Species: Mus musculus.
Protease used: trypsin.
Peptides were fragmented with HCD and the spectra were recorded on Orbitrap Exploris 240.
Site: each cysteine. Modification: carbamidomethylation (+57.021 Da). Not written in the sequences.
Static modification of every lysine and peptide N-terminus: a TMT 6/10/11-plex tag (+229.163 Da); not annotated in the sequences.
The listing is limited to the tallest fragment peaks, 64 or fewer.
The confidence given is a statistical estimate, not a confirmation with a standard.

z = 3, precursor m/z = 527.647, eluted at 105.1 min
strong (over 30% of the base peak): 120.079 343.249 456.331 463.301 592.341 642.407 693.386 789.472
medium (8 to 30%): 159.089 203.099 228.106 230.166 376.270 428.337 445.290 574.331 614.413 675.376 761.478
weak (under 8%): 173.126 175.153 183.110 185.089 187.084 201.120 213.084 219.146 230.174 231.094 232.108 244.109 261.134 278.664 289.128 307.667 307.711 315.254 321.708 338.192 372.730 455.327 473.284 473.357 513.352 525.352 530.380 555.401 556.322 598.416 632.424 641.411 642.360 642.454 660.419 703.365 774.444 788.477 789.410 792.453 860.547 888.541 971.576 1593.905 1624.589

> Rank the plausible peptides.
LLWFVTESK
P(correct): 0.99

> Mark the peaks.
m/z 120.079: F immonium
m/z 159.089: W immonium
m/z 173.126: int(VT-CO)
m/z 183.110: int(VT-H2O)
m/z 201.120: int(VT)
m/z 203.099: int(TE-CO)
m/z 213.084: int(TE-H2O)
m/z 230.166: whole tag
m/z 231.094: int(TE)
m/z 315.254: a1
m/z 338.192: y4-H2O²⁺
m/z 343.249: b1
m/z 376.270: y1
m/z 428.337: a2
m/z 445.290: y2-H2O
m/z 456.331: b2
m/z 463.301: y2
m/z 574.331: y3-H2O
m/z 592.341: y3
m/z 614.413: a3
m/z 642.407: b3
m/z 675.376: y4-H2O
m/z 693.386: y4
m/z 761.478: a4
m/z 774.444: y5-H2O
m/z 789.472: b4
m/z 792.453: y5
m/z 860.547: a5
m/z 888.541: b5
m/z 971.576: b6-H2O